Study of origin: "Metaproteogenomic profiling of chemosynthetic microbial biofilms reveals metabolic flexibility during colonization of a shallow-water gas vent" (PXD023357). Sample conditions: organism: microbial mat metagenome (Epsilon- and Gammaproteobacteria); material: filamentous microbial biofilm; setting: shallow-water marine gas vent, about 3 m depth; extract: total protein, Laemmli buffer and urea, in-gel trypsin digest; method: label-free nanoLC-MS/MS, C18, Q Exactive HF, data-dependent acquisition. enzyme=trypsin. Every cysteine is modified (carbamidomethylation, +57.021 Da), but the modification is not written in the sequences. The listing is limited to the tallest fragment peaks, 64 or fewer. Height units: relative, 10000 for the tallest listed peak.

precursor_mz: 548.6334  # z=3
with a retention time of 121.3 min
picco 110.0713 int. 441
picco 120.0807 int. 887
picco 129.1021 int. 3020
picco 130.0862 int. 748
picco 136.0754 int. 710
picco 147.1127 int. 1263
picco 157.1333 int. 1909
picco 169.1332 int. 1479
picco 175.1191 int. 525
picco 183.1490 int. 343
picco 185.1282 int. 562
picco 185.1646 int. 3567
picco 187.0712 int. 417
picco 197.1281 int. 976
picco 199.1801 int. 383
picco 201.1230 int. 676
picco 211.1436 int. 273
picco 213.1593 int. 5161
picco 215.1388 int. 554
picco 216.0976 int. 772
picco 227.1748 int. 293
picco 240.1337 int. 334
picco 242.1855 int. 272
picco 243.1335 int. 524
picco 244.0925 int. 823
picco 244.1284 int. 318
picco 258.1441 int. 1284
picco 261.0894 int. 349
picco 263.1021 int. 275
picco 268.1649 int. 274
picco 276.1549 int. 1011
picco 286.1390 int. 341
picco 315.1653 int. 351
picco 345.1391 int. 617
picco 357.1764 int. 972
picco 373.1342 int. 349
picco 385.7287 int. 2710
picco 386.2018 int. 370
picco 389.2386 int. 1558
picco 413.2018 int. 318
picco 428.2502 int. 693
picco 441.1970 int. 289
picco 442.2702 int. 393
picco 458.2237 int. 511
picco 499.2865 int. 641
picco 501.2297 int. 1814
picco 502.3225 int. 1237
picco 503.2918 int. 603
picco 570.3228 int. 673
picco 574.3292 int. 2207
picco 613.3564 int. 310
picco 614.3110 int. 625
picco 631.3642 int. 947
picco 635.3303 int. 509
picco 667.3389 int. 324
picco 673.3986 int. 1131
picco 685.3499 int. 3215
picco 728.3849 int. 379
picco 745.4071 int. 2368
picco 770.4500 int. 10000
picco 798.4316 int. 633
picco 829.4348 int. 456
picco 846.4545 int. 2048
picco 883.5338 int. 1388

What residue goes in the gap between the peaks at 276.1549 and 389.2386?
The separation is 113.0837, consistent with leucine or isoleucine (L/I) at residue mass 113.0841.

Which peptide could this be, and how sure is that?
1) ALKDAADLTNELLEK 99%

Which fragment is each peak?
y1-H2O = 129.10, y1-NH3 = 130.09, y1 = 147.11, a2 = 157.13, b2 = 185.13, y2-H2O = 258.14, y2 = 276.15, int KDA = 315.17, int TNE = 345.14, int NEL = 357.18, int DAAD = 373.13, int KDAA = 386.20, y3 = 389.24, b4 = 428.25, int LTNE = 458.22, b5 = 499.29, y4 = 502.32, b6 = 570.32, y5-H2O = 613.36, y5 = 631.36, b7-H2O = 667.34, b7 = 685.35, y6-NH3 = 728.38, y6 = 745.41, b8 = 798.43, y7-NH3 = 829.43, y7 = 846.45

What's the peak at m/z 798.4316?
m/z 798.4316 is due to b8, that is, the first 8 residues (ALKDAADL), charge 1+.

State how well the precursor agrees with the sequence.
The error is +0.4 ppm relative to the theoretical m/z of 548.6332.

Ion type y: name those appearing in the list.
y1, y2, y3, y4, y5, y6 and y7.

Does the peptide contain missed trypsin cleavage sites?
Total missed: 1 (after K3).